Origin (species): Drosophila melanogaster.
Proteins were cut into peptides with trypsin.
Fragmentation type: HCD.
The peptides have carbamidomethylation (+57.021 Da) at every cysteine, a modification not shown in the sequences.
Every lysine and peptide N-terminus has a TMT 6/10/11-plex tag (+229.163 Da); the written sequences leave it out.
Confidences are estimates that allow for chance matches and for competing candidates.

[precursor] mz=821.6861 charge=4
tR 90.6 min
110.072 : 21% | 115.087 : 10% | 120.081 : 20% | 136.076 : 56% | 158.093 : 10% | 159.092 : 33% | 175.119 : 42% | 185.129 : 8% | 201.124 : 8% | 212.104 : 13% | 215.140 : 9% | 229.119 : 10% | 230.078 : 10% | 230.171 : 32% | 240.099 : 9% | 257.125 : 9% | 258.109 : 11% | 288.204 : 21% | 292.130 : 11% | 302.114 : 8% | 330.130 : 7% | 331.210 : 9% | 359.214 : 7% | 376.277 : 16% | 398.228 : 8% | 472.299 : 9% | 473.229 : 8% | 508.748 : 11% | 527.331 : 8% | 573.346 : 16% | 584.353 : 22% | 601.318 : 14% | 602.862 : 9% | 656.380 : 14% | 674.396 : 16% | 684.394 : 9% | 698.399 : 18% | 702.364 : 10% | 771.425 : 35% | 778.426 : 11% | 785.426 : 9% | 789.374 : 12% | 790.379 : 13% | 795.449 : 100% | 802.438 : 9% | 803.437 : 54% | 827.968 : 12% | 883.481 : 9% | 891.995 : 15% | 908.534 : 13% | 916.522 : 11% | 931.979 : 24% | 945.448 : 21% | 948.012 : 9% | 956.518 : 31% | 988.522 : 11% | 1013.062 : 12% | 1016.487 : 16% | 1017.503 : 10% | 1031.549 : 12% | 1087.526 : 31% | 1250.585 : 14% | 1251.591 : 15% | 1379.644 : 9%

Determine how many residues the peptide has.
24 residues in total.

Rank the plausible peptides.
ELTTEIDNNIEQISSYKSEITELR (prob. 99%)

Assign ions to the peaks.
y(1) 175.119, y(2) 288.204, y(8)²⁺ 602.862, y(9)²⁺ 684.394, y(11)²⁺ 771.425, y(12)²⁺ 827.968, y(13)²⁺ 891.995, y(14)²⁺ 956.518, y(15)²⁺ 1013.062, b(1) 359.214, b(2) 472.299, b(3) 573.346, b(4) 674.396, b(5) 803.437, b(6) 916.522, b(7) 1031.549, y(1)-NH3 158.093, y(13)-NH3²⁺ 883.481, y(14)-NH3²⁺ 948.012, b(4)-H2O 656.380, b(5)-H2O 785.426, internal EITE 473.229, immonium Y 136.076, cleaved tag 230.171

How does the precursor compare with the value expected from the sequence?
A theoretical m/z of 821.6882 puts the error at -2.6 ppm.

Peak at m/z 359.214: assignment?
m/z: 359.214 | Ion: b(1) | Description: the first residue (E), charge 1+

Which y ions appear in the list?
y1, y2, y8, y9, y11, y12, y13, y14 and y15.

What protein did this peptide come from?
Keratin, type I cytoskeletal 10 (KRT10, P13645, Homo sapiens), residues 346 to 369.